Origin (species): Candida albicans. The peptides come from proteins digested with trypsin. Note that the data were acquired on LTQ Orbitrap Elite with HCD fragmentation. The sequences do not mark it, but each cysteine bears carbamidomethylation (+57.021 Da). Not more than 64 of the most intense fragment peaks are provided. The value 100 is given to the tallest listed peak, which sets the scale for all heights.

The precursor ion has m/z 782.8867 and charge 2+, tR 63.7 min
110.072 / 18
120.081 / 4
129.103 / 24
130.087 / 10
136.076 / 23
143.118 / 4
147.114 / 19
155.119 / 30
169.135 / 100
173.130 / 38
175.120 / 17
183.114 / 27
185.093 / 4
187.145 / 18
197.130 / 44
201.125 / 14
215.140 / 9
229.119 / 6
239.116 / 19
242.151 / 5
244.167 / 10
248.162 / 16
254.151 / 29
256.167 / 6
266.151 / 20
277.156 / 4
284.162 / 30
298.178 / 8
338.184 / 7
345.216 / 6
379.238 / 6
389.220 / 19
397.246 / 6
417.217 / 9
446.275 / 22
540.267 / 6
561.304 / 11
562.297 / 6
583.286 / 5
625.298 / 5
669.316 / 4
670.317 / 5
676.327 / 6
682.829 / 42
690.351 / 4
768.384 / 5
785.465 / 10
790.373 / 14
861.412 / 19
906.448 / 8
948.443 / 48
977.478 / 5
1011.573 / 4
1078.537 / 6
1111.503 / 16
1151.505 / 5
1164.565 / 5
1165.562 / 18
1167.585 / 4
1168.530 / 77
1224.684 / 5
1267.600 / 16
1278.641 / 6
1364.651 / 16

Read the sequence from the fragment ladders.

The 2+ precursor at m/z 782.8867 corresponds to a neutral mass of 1563.759 Da.

Stepping through the y ions from the C-terminus, beginning from water plus a proton (19.018):
y1 175.120: +156.102 = R
y 446.275: +271.155 = unidentified residues
y 561.304: +115.029 = D
y 676.327: +115.023 = D
y 790.373: +114.046 = N
y 861.412: +71.039 = A
y 948.443: +87.031 = S
y 1111.503: +163.060 = Y
y 1168.530: +57.027 = G
y 1267.600: +99.070 = V
y 1364.651: +97.051 = P
Difference between MH+ and the last y ion: 200.12 = a gap that may be L/I + S, or T + V (this step gives no order)

From the N-terminus, the b series, with one proton (1.007) as its origin:
b2 201.125: +200.118 = a gap that may be L/I + S, or T + V (this step gives no order)
b3 298.178: +97.053 = P
b4 397.246: +99.068 = V

From these steps alone: <200.118>PVGYSANDD<271.155>R.

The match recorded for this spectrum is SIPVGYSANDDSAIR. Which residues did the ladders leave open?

SI accounts for the 200.118 gap (calc. 200.116).
SAI accounts for the 271.155 gap (calc. 271.153).
Whole peptide: calculated 1563.753 Da, measured 1563.759.

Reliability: very high, 99%
Fragment annotation: 169.135 [internal PV-CO], 1168.530 [y11], 948.443 [y9], 197.130 [internal PV], 682.829 [y13++], 173.130 [a2], 254.151 [internal PVG], 183.114 [b2-H2O], 136.076 [immonium Y], 446.275 [y4], 861.412 [y8], 175.120 [y1], 1267.600 [y12], 1111.503 [y10], 1364.651 [y13], 201.125 [b2], 790.373 [y7], 561.304 [y5], 417.217 [internal PVGY], 298.178 [b3], 676.327 [y6], 379.238 [b4-H2O], 397.246 [b4], 1151.505 [y11-NH3], 625.298 [y12-H2O++]